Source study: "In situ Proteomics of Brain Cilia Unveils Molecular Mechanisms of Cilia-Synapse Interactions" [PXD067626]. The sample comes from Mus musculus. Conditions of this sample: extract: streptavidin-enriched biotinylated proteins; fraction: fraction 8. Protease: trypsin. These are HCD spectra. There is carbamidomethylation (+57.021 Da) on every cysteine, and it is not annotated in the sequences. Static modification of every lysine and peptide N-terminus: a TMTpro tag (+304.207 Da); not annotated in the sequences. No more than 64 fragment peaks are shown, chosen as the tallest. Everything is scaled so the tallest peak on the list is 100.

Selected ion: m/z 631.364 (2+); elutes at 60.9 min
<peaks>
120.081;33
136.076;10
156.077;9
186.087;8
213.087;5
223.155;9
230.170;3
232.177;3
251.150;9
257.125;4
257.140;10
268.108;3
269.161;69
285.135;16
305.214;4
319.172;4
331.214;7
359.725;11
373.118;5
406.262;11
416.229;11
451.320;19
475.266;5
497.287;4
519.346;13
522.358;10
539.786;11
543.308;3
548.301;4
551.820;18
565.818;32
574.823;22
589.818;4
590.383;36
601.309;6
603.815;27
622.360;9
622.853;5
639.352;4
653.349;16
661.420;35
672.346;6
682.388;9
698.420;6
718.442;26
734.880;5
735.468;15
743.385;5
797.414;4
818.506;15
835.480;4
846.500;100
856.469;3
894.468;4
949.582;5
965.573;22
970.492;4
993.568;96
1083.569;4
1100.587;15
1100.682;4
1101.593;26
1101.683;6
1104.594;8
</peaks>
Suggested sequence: TLAAGQFHI
P(correct): 99%
Runners-up: nothing close
Modified residues: only the fixed ones; Monoisotopic mass: 1260.7151 Da; Share of listed intensity explained: 64%; Bonds covered: 8 of 8; From protein: Importin-8 (Ipo8, Q7TMY7); Taxon: Mus musculus; Order taken from the database: none
Peak annotations: 846.500 b6, 993.568 b7, 269.161 y2, 590.383 b3, 661.420 b4, 120.081 imm. F, 565.818 b8^2, 718.442 b5, 965.573 a7, 285.135 int FH, 818.506 a6, 519.346 b2, 406.262 b1, 416.229 y3, 257.140 int FH-CO, 622.360 prec-H2O^2, 251.150 y2-H2O, 186.087 int GQ, 601.309 y5, 672.346 y6, 743.385 y7, 622.853 prec-NH3^2, 257.125 int AGQ, 305.214 intact tag, 856.469 y8